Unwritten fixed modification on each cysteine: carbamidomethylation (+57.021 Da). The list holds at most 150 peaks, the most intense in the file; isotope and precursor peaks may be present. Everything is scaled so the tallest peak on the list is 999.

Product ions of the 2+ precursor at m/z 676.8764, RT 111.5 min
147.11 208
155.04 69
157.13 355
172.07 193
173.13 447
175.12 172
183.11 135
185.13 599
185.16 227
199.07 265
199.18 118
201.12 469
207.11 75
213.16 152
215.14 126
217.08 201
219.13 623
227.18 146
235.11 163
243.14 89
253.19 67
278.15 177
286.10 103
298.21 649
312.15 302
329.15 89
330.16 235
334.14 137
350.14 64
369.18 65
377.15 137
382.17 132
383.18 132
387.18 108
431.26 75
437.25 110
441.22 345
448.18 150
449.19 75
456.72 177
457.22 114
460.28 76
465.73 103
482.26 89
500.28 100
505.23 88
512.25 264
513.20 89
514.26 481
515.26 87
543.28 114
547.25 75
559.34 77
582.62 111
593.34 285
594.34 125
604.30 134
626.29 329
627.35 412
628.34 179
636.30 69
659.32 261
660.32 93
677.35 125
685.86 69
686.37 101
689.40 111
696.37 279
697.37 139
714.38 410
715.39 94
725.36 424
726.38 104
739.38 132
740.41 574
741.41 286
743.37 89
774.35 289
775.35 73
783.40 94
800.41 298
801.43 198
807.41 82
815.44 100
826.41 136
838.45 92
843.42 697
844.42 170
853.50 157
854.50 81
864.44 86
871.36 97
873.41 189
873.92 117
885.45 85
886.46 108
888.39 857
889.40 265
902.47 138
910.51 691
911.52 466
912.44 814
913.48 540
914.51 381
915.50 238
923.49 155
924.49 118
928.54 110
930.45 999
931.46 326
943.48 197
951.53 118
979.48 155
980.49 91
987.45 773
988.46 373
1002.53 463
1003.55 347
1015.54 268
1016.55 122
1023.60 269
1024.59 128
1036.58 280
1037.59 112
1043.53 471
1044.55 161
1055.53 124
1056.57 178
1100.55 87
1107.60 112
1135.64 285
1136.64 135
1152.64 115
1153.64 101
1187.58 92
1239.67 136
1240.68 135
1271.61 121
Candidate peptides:
1. LSELHLEVREK (highly likely)
PTMs: none
Calculated mass: 1351.7460 Da
Error: -5.7 ppm
Backbone bonds with an ion: 5 of 10
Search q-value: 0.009
Source protein: Protein kinase C and casein kinase II substrate protein 3 (Pacsin3, G3GYK0)
Location: 91-101
Species: Cricetulus griseus
Neutral mass: 1351.738 Da
Order not shown by the fragments: H5-E10
Annotated peaks:
y7 910.51
b2 201.12
y7 isotope 911.52
a2 173.13
b3-H2O 312.15
y8 1023.60
b3 330.16
y1 147.11
y10 1239.67
b2-H2O 183.11
y10 isotope 1240.68
y9 1152.64
y9 isotope 1153.64
Probable second peptide in the scan: RLEDLSESIVNDFAYMK (3+, m/z 677.33): y2 278.15, y3 441.22, y4 512.25, b4 514.26, b5 627.35, y5 659.32, b6 714.38, y6 774.35, b7 843.42, y7 888.39, b8 930.45, y8 987.45, y9 1100.55

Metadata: The sample was obtained from Cricetulus griseus. Digested with trypsin. Instrument and fragmentation method: Orbitrap Eclipse, HCD.